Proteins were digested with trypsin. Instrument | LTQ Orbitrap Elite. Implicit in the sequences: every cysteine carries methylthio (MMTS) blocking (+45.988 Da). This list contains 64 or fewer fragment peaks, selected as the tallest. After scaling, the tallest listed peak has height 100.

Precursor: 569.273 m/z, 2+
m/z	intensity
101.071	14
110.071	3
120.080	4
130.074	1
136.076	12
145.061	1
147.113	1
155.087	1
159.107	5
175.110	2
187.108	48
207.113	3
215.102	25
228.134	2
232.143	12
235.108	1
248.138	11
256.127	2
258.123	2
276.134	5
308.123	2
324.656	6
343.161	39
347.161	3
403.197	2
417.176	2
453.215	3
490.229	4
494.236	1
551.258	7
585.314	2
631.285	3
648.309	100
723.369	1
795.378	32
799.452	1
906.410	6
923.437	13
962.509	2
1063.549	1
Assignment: DVQFPGFN(deam)GR 85% or none of these 15%
PTMs: deamidation on N8
Formula: C51H72N14O16
Calculated mass: 1136.5251 Da
Matched intensity: 82%
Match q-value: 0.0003
Order taken from the database: D1-V2, F7-N8, G9-R10
Matched peaks: {"232.143": "y2", "494.236": "y4", "551.258": "y5", "276.134": "y5(2+)", "648.309": "y6", "324.656": "y6(2+)", "795.378": "y7", "923.437": "y8", "215.102": "b2", "343.161": "b3", "490.229": "b4", "631.285": "y6-17", "187.108": "a2", "228.134": "internal VQ", "417.176": "internal PGFN(deam)", "101.071": "Q immonium", "120.080": "F immonium"}